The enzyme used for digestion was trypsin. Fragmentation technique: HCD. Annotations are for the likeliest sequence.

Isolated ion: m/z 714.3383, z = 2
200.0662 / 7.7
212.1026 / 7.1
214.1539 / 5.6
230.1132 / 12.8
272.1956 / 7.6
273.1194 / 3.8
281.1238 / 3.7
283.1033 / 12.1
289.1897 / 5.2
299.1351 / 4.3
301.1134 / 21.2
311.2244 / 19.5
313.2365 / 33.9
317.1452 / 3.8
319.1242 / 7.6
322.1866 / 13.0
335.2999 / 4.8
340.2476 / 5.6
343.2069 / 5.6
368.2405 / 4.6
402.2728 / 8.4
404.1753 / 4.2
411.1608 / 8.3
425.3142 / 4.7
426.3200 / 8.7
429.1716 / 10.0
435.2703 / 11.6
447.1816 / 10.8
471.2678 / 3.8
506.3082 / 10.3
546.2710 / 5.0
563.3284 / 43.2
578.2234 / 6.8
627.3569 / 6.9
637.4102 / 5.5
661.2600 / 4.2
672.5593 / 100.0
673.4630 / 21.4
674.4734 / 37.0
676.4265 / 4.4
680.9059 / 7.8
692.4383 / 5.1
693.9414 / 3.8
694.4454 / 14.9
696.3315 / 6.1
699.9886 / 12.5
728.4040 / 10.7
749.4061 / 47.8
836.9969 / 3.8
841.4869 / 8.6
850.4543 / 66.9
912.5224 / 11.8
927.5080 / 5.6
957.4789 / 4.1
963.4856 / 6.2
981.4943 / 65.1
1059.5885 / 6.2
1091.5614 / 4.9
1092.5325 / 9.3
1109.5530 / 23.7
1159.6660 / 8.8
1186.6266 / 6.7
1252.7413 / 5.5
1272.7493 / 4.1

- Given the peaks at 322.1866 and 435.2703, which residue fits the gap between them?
  The distance between the peaks is 113.0837, which fits the residue mass of leucine or isoleucine (L/I), 113.0841.

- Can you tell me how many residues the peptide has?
  12 residues in total.

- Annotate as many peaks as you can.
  [(322.1866, "y2 +FR"), (435.2703, "y3 +L"), (506.3082, "y4 +A"), (563.3284, "y5 +G"), (749.4061, "y6 +W"), (850.4543, "y7 +T"), (981.4943, "y8 +M"), (1109.5530, "y9 +Q"), (319.1242, "b3 +[+43.0058]-SST"), (447.1816, "b4 +Q"), (578.2234, "b5 +M"), (963.4856, "y8-H2O"), (1092.5325, "y9-NH3"), (546.2710, "y9-H2O^2+"), (200.0662, "b2-H2O"), (301.1134, "b3-H2O"), (429.1716, "b4-H2O"), (661.2600, "b6-H2O"), (212.1026, "internal TQ-H2O"), (230.1132, "internal TQ"), (299.1351, "internal STQ-H2O"), (317.1452, "internal STQ")]

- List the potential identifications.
  [+43.0058]-SSTQMTWGALFR (prob. 99%)

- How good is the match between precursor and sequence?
  The error is -3.0 ppm relative to the theoretical m/z of 714.3404.

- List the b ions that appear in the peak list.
  b3, b4 and b5.

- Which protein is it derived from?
  Exportin-5 (XPO5, Q9HAV4), residues 369 to 380.